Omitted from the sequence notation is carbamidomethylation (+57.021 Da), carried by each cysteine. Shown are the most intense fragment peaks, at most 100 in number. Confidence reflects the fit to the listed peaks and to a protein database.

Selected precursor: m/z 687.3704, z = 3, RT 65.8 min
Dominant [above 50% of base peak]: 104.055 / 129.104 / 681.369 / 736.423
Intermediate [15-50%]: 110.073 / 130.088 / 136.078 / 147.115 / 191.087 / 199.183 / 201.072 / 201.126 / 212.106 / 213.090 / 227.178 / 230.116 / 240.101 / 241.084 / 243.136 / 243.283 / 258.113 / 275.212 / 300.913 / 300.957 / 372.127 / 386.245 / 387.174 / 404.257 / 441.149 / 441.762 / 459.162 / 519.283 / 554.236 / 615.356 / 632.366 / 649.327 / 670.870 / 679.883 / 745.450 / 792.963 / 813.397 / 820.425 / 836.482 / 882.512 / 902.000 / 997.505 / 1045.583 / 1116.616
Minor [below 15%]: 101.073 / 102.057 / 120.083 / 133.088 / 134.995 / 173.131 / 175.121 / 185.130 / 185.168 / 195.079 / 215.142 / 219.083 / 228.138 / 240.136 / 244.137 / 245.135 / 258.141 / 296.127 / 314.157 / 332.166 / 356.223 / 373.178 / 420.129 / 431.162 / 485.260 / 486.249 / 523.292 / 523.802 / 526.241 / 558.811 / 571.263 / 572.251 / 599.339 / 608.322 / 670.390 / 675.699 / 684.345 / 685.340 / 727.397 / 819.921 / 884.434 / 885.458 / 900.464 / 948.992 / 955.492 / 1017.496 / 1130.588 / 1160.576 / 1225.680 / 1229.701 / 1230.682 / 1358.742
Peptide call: QEMSLIELAYHILDEKK (99%)
Mods: none | Elemental formula: C92H150N22O29S | Precursor error: +11.3 ppm | Matched intensity: 76% | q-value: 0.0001 | Measured neutral mass: 2059.089 Da | Order not shown by the fragments: Q1-E2
Labelled peaks: 147.115 (y1); 275.212 (y2); 404.257 (y3); 519.283 (y4); 632.366 (y5); 745.450 (y6); 882.512 (y7); 441.762 (y7(2+)); 1045.583 (y8); 523.292 (y8(2+)); 1116.616 (y9); 558.811 (y9(2+)); 1229.701 (y10); 615.356 (y10(2+)); 1358.742 (y11); 679.883 (y11(2+)); 736.423 (y12(2+)); 792.963 (y13(2+)); 836.482 (y14(2+)); 902.000 (y15(2+)); 258.113 (b2); 129.104 (y1-H2O); 130.088 (y1-NH3); 386.245 (y3-H2O); 670.870 (y11-H2O(2+)); 240.101 (b2-H2O); 241.084 (b2-NH3); 372.127 (b3-NH3); 459.162 (b4-NH3); 571.263 (b5-H2O); 572.251 (b5-NH3); 684.345 (b6-H2O); 685.340 (b6-NH3); 813.397 (b7-H2O); 997.505 (b9-H2O); 1160.576 (b10-H2O); 649.327 (b11-H2O(2+)); 819.921 (b14-H2O(2+)); 820.425 (b14-NH3(2+)); 884.434 (b15-H2O(2+)); 948.992 (b16-NH3(2+)); 101.073 (a1); 230.116 (a2); 681.369 (parent-H2O(3+)); 173.131 (int(SL-CO)); 185.130 (int(LA)); 191.087 (int(MS-CO)); 199.183 (int(LI-CO)); 201.072 (int(MS-H2O)); 201.126 (int(SL)); 215.142 (int(IE-CO)); 219.083 (int(MS)); 227.178 (int(LI)); 243.136 (int(IE)); 314.157 (int(MSL-H2O)); 332.166 (int(MSL)); 356.223 (int(LIE)); 373.178 (int(DEK)); 485.260 (int(LAYH)); 102.057 (E immonium); 104.055 (M immonium); 110.073 (H immonium); 136.078 (Y immonium)

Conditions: Sample conditions: material: bacterial cells; medium: meat simulation medium; time: exponential growth phase. Protease for the digest: trypsin. Data were collected with HCD fragmentation on Q Exactive HF-X.